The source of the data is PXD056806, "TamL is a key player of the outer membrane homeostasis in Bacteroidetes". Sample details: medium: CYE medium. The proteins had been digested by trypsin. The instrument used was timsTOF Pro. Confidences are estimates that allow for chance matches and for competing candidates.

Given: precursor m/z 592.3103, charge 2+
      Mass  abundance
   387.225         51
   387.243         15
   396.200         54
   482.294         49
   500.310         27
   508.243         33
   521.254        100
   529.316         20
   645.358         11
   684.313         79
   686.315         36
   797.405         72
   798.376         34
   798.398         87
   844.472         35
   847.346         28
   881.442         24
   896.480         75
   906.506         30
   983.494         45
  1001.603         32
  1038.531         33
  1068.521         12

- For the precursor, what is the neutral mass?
  Taking the proton mass 1.00728 off the m/z and then multiplying by 2 gives 1182.606 Da.

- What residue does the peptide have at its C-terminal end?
  That is arginine (R).

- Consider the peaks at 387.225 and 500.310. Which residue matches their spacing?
  The residue matching the gap of 113.085 is leucine or isoleucine (L/I), residue mass 113.084.

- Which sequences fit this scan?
  * LSSVLYASMGR, probability 99%

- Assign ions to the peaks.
  b(4) (387.23), b(5)-18 (482.29), b(5) (500.31), y(5) (521.25), b(6)-18 (645.36), y(6) (684.31), y(7) (797.41), y(8) (896.48), y(9) (983.49)

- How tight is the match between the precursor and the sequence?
  With a calculated m/z of 592.3106, the error comes to -0.5 ppm.